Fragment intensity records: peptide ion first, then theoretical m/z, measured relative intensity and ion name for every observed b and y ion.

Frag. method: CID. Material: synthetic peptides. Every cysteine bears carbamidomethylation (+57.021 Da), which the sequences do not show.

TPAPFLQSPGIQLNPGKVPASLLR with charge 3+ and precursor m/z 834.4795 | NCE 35
- 270.145, 4 [b3]
- 401.287, 1 [y3]
- 488.319, 1 [y4]
- 514.266, 3 [b5]
- 519.327, 19 [y10^2]
- 559.356, 1 [y5]
- 576.348, 6 [y11^2]
- 627.350, 6 [b6]
- 632.890, 6 [y12^2]
- 656.409, 61 [y6]
- 696.920, 7 [y13^2]
- 753.462, 3 [y14^2]
- 755.409, 26 [b7]
- 781.972, 6 [y15^2]
- 842.441, 4 [b8]
- 874.015, 71 [y17^2]
- 883.572, 4 [y8]
- 923.515, 8 [b18^2]
- 938.044, 49 [y18^2]
- 939.493, 12 [b9]
- 940.594, 7 [y9]
- 994.586, 37 [y19^2]
- 996.515, 6 [b10]
- 1037.647, 44 [y10]
- 1068.120, 17 [y20^2]
- 1107.618, 4 [b22^2]
- 1109.599, 7 [b11]
- 1116.647, 100 [y21^2]
- 1151.690, 26 [y11]
- 1237.658, 4 [b12]
- 1264.774, 4 [y12]
- 1350.742, 3 [b13]
- 1392.832, 1 [y13]
- 1464.785, 6 [b14]

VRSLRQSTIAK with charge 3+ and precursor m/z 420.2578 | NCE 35
- 147.113, 5 [y1]
- 218.150, 3 [y2]
- 306.701, 3 [b5^2]
- 402.240, 8 [y7^2]
- 414.246, 8 [b7^2]
- 456.293, 4 [b4]
- 464.770, 12 [b8^2]
- 502.298, 3 [y9^2]
- 521.312, 24 [b9^2]
- 556.830, 100 [b10^2]

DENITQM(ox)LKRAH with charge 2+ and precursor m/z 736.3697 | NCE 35
- 227.114, 7 [y2]
- 245.077, 7 [b2]
- 359.120, 17 [b3]
- 383.215, 28 [y3]
- 386.218, 4 [y6^2]
- 450.248, 4 [y7^2]
- 472.204, 9 [b4]
- 500.771, 9 [y8^2]
- 511.310, 17 [y4]
- 545.266, 4 [b9^2]
- 557.313, 13 [y9^2]
- 573.251, 17 [b5]
- 614.335, 37 [y10^2]
- 623.316, 17 [b10^2]
- 624.394, 20 [y5]
- 658.835, 24 [b11^2]
- 678.856, 100 [y11^2]
- 701.310, 76 [b6]
- 771.429, 15 [y6]
- 848.345, 13 [b7]
- 899.488, 20 [y7]
- 961.430, 9 [b8]
- 1000.536, 30 [y8]
- 1113.620, 4 [y9]
- 1227.663, 2 [y10]
- 1245.626, 9 [b10]
- 1316.663, 30 [b11]

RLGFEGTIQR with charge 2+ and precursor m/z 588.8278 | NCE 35
- 175.119, 19 [y1]
- 270.192, 6 [b2]
- 303.178, 4 [y2]
- 327.214, 4 [b3]
- 381.201, 4 [b7^2]
- 416.262, 5 [y3]
- 437.743, 2 [b8^2]
- 474.282, 14 [b4]
- 501.772, 1 [b9^2]
- 510.777, 2 [y9^2]
- 517.309, 5 [y4]
- 574.331, 100 [y5]
- 603.325, 65 [b5]
- 660.346, 8 [b6]
- 703.373, 9 [y6]
- 761.394, 38 [b7]
- 850.442, 6 [y7]
- 874.478, 59 [b8]
- 907.463, 43 [y8]
- 1002.537, 64 [b9]
- 1020.547, 52 [y9]

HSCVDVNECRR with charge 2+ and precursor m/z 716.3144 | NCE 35
- 225.098, 8 [b2]
- 417.206, 8 [y6^2]
- 484.197, 3 [b4]
- 491.251, 13 [y3]
- 599.224, 100 [b5]
- 604.269, 18 [y9^2]
- 620.293, 5 [y4]
- 629.259, 16 [b10^2]
- 647.785, 21 [y10^2]
- 698.293, 39 [b6]
- 734.336, 3 [y5]
- 812.336, 3 [b7]
- 833.405, 74 [y6]
- 941.378, 18 [b8]
- 948.432, 5 [y7]
- 1101.409, 3 [b9]
- 1257.510, 18 [b10]

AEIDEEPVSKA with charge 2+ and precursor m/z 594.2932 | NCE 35
- 201.087, 42 [b2]
- 218.150, 16 [y2]
- 305.182, 36 [y3]
- 314.171, 21 [b3]
- 315.676, 3 [y6^2]
- 404.250, 4 [y4]
- 429.198, 18 [b4]
- 494.253, 90 [y9^2]
- 501.303, 92 [y5]
- 549.769, 22 [b10^2]
- 558.241, 43 [b5]
- 630.346, 41 [y6]
- 687.283, 81 [b6]
- 759.388, 38 [y7]
- 784.336, 3 [b7]
- 874.415, 100 [y8]
- 883.404, 68 [b8]
- 970.436, 47 [b9]
- 987.499, 92 [y9]

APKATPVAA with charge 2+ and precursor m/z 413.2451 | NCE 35
- 161.092, 18 [y2]
- 169.097, 1 [b2]
- 283.668, 2 [b6^2]
- 297.192, 7 [b3]
- 333.203, 8 [b7^2]
- 357.213, 9 [y4]
- 368.229, 4 [b4]
- 368.721, 100 [b8^2]
- 377.727, 6 [y8^2]
- 458.261, 1 [y5]
- 469.277, 9 [b5]
- 657.393, 2 [y7]
- 665.398, 50 [b7]
- 736.435, 6 [b8]

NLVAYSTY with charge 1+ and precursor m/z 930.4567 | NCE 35
- 283.129, 2 [y2]
- 327.203, 12 [b3]
- 370.161, 7 [y3]
- 398.240, 28 [b4]
- 533.224, 40 [y4]
- 561.303, 100 [b5]
- 604.261, 40 [y5]
- 648.335, 65 [b6]
- 703.330, 34 [y6]
- 749.383, 72 [b7]
- 816.414, 4 [y7]